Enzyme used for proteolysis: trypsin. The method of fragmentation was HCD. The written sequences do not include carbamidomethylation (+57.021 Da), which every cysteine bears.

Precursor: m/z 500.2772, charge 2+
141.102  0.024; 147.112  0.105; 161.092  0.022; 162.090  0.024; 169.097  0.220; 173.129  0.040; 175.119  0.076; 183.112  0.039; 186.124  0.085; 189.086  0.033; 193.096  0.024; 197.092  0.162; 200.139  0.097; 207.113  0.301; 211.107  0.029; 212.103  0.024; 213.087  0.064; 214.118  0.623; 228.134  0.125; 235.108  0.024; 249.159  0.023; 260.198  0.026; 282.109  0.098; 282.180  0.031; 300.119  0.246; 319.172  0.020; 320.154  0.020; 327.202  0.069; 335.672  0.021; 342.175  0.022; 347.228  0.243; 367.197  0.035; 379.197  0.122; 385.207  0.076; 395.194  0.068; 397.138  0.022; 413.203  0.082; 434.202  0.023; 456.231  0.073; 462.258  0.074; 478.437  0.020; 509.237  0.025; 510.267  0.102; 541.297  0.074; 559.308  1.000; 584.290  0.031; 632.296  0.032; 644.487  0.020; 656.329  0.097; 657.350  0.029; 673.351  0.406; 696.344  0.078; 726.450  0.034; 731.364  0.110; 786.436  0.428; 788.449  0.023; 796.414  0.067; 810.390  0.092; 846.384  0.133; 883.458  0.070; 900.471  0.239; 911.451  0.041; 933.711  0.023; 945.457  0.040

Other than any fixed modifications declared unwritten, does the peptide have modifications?
No reportable modification.

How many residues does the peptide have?
9 residues.

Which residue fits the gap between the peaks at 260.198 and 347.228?
A difference of 87.030 is observed; it matches serine (S), residue mass 87.032.

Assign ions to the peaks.
y1 +K: 147.112
y2 +L: 260.198
y3 +S: 347.228
y4 +D: 462.258
y5 +P: 559.308
y6 +N: 673.351
y7 +L: 786.436
y8 +N: 900.471
b2 +VN: 214.118
b3 +L: 327.202
y5-H2O: 541.297
y6-NH3: 656.329
y7-NH3²⁺: 385.207
y8-NH3: 883.458
b2-NH3: 197.092
a2: 186.124
int. NL-CO: 200.139
int. NP: 212.103
int. PD: 213.087
int. NL: 228.134
int. PDS-H2O: 282.109
int. PDS: 300.119
int. NLN: 342.175
int. PDSL: 413.203

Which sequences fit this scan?
VNLNPDSLK
Confidence in the match: 0.99